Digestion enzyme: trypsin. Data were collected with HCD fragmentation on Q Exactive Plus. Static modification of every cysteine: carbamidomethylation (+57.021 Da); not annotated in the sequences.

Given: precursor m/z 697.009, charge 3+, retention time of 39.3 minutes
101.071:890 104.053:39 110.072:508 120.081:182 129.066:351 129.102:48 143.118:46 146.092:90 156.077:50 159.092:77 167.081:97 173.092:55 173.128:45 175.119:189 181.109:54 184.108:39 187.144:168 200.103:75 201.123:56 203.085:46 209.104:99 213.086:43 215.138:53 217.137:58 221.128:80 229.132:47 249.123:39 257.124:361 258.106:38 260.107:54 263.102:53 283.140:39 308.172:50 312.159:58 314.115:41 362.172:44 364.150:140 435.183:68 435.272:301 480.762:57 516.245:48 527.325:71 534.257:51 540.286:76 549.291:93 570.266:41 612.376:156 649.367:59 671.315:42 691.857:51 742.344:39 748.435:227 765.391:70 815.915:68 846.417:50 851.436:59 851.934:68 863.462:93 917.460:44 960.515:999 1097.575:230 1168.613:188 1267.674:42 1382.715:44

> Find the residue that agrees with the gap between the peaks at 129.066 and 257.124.
The gap comes to 128.058. The residue that fits is glutamine (Q), residue mass 128.059.

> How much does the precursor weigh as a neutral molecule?
The value is 2088.005 Da, the product of (m/z − 1.00728) and 3.

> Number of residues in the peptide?
19 residues.

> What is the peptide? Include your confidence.
1. GAQMATFDVAHPDVVDFIR (prob. 0.99)

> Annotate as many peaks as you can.
a2 = 101.071; imm. M = 104.053; imm. H = 110.072; imm. F = 120.081; b2 = 129.066; int(AT) = 173.092; y1 = 175.119; int(AH-CO) = 181.109; int(AQ) = 200.103; int(MA) = 203.085; int(AH) = 209.104; int(PD) = 213.086; int(TF-CO) = 221.128; a3 = 229.132; int(TF) = 249.123; b3 = 257.124; int(QM) = 260.107; int(FD) = 263.102; int(VAH) = 308.172; int(FDV) = 362.172; int(TFD) = 364.150; y3 = 435.272; y8^2+ = 480.762; y9-H2O^2+ = 540.286; y9^2+ = 549.291; y5 = 649.367; y12^2+ = 691.857; y6 = 748.435; y13^2+ = 765.391; y14^2+ = 815.915; y15^2+ = 851.436; y15^2+ M+1 = 851.934; y7 = 863.462; y8 = 960.515; y9 = 1097.575; y10 = 1168.613; y11 = 1267.674; y12 = 1382.715

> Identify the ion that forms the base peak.
The ion at m/z 960.515 is y8, corresponding to the last 8 residues (PDVVDFIR), charge 1+.